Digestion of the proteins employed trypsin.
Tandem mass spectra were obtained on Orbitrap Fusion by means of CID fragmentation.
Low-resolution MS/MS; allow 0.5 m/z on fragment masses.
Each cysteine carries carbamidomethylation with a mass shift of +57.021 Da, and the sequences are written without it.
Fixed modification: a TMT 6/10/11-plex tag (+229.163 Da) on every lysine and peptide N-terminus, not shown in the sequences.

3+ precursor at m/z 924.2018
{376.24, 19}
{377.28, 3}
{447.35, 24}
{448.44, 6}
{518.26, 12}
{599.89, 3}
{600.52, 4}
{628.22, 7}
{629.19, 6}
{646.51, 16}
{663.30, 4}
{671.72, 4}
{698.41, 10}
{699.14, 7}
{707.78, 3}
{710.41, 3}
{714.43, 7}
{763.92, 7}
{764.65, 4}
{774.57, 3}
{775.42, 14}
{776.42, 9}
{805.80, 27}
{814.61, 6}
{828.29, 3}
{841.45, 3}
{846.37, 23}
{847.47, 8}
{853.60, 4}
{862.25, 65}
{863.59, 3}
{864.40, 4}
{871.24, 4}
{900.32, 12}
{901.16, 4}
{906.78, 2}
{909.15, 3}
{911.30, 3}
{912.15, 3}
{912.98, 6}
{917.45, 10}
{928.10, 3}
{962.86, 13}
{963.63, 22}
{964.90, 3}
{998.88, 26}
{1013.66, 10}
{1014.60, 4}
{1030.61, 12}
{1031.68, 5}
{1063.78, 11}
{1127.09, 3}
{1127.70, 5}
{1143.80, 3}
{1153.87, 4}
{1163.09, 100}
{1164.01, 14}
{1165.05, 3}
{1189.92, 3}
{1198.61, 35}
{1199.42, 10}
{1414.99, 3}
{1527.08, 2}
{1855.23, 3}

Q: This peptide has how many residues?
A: Length: 23 residues.

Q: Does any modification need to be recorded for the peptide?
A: No reportable modification.

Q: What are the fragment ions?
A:
376.24  y1 +K
447.35  y2 +A
518.26  y3 +A
646.51  y4 +Q
775.42  y5 +E
846.37  y6 +A
917.45  y7 +A
1030.61  y8 +I
1143.80  y9 +L
714.43  b5
900.32  b6 +W
1013.66  b7 +I
1127.70  b8 +N
1198.61  b9 +A
763.92  b13++
814.61  b14++ +T
962.86  b17++ +LIA
998.88  b18++ +A
1127.09  b20++ +EQ
1163.09  b21++ +A
698.41  b12-H2O++
862.25  b15-H2O++
377.28  y1 13C
448.44  y2 13C
847.47  y6 13C
901.16  b6 13C
1014.60  b7 13C
1031.68  y8 13C
1199.42  b9 13C

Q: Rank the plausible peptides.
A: ATQIAWINAGSALTLIAAEQAAK
Conf.: firm, 99%

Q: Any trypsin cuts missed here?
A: It has none.

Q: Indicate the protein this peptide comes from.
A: Aconitate hydratase, mitochondrial (PAPYR_5378, A0ABQ8UQ67), residues 755 to 777 (other genes whose proteins hold it: 1).

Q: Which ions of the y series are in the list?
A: y1, y2, y3, y4, y5, y6, y7, y8 and y9.

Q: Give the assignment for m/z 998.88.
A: m/z 998.88 represents b18++, namely the first 18 residues (ATQIAWINAGSALTLIAA), charge 2+.